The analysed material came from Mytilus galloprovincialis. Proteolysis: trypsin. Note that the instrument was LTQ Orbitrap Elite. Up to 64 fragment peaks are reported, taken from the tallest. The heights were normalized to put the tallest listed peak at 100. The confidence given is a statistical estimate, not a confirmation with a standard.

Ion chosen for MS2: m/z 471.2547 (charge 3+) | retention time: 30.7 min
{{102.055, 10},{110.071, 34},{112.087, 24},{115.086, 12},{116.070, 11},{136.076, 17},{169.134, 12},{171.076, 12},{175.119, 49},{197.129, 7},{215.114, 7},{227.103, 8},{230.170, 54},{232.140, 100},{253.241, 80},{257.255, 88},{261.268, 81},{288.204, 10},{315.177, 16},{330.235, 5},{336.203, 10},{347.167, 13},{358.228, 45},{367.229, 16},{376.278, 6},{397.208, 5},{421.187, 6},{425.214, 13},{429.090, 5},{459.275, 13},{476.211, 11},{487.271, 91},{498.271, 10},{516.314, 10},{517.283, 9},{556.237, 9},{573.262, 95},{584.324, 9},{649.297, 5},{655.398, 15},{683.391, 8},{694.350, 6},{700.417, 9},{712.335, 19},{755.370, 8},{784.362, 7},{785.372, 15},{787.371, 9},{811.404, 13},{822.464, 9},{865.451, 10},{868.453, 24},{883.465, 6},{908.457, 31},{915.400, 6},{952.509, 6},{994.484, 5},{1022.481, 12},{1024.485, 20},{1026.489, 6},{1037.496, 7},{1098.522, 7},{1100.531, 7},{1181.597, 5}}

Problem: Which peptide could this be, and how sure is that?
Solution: {"(tmt)-QEPVRPEDGR": 0.99}

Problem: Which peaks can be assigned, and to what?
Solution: imm(E) at 102.055 | imm(R-NH3) at 112.087 | internal PV-CO at 169.134 | y(1) at 175.119 | internal PV at 197.129 | y(2)-NH3 at 215.114 | internal EP at 227.103 | tag ion at 230.170 | y(2) at 232.140 | a(1) at 330.235 | y(3) at 347.167 | b(1) at 358.228 | a(2) at 459.275 | y(4) at 476.211 | b(2) at 487.271 | y(5)-NH3 at 556.237 | y(5) at 573.262 | b(3) at 584.324 | a(4) at 655.398 | b(4) at 683.391 | internal PVRPED at 694.350 | y(6)-NH3 at 712.335 | y(7)-NH3 at 811.404 | b(5)-NH3 at 822.464 | y(8)-NH3 at 908.457 | y(9)-NH3 at 1037.496

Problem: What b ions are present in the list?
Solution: b1, b2, b3 and b4.

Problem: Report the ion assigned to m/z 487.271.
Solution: Assignment for m/z 487.271: b(2), i.e. the first 2 residues (QE), charge 1+.